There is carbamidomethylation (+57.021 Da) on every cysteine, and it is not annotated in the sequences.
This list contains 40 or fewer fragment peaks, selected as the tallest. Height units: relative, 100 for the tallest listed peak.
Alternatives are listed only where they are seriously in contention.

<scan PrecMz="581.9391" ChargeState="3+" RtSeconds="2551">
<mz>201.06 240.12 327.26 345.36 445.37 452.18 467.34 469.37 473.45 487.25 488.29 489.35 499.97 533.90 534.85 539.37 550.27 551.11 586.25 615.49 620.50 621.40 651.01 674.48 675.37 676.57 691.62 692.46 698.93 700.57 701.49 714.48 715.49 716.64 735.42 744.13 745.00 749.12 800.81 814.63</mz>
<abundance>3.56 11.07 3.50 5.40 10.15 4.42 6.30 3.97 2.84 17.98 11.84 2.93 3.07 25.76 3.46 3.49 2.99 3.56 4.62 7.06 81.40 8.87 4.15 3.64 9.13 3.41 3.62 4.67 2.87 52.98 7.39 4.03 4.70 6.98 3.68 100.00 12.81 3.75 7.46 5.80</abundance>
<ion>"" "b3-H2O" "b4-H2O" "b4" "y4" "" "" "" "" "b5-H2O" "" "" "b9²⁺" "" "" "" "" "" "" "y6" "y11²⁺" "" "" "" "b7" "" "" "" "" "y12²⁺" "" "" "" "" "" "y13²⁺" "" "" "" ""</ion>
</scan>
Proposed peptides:
- GSLSCP[Oxidation]GHWMGLGVNR, 0.50
- GSLSCPGHWM[Oxidation]GLGVNR, 0.20
The peaks do not settle the modification site.
Neutral mass: 1742.795 Da

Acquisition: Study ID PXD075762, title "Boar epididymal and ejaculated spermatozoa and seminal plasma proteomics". This sample is of Sus scrofa domesticus origin. Digestion protease: trypsin. How were the spectra acquired? On LTQ Orbitrap Velos, using CID. Fragment tolerance: 0.5 m/z.